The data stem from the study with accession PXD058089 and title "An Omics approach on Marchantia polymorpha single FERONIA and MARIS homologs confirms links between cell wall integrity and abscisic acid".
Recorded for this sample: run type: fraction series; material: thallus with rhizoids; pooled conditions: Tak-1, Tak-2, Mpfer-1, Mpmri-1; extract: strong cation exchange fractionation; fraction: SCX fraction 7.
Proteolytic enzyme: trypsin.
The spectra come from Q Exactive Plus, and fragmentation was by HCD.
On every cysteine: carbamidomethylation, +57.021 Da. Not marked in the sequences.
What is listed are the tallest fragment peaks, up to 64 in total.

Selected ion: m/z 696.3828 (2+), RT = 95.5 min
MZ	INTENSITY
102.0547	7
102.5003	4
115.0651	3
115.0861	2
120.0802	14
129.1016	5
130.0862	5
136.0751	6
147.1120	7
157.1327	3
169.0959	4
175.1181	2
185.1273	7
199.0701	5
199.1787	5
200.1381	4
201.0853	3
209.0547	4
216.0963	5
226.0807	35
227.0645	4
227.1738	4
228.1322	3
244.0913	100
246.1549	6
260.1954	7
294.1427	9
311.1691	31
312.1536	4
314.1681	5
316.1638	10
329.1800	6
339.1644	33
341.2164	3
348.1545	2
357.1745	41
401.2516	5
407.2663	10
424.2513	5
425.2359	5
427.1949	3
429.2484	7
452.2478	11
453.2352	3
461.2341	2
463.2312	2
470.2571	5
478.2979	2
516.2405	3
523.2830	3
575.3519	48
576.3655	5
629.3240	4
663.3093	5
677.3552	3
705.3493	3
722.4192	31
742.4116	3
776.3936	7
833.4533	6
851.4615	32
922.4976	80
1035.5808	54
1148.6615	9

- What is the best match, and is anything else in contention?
    ENILAEFPAFLK [99%]

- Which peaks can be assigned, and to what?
  102.0547 (a1) | 120.0802 (imm F) | 129.1016 (y1-H2O) | 130.0862 (y1-NH3) | 147.1120 (y1) | 157.1327 (LA-CO internal) | 169.0959 (PA internal) | 185.1273 (LA internal) | 199.1787 (IL-CO internal) | 200.1381 (NI-CO internal) | 201.0853 (AE internal) | 216.0963 (a2) | 226.0807 (b2-H2O) | 227.0645 (b2-NH3) | 227.1738 (IL internal) | 228.1322 (NI internal) | 244.0913 (b2) | 260.1954 (y2) | 314.1681 (LAE internal) | 316.1638 (FPA internal) | 329.1800 (a3) | 339.1644 (b3-H2O) | 341.2164 (NIL internal) | 348.1545 (AEF internal) | 357.1745 (b3) | 407.2663 (y3) | 429.2484 (PAFL internal) | 452.2478 (b4-H2O) | 453.2352 (b4-NH3) | 461.2341 (LAEF internal) | 463.2312 (FPAF internal) | 470.2571 (b4) | 478.2979 (y4) | 523.2830 (b5-H2O) | 575.3519 (y5) | 722.4192 (y6) | 833.4533 (y7-H2O) | 851.4615 (y7) | 922.4976 (y8) | 1035.5808 (y9) | 1148.6615 (y10)

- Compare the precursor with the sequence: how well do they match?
  The theoretical value, m/z 696.3821, yields a relative error of +1.0 ppm.

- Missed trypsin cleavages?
  None were missed.

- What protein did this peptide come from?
  N-alpha-acetyltransferase 40 (AXG93_3575s1010, A0A176WBC7), residues 38 to 49; it is shared, with other genes numbering 1.

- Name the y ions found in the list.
  y1, y2, y3, y4, y5, y6, y7, y8, y9 and y10.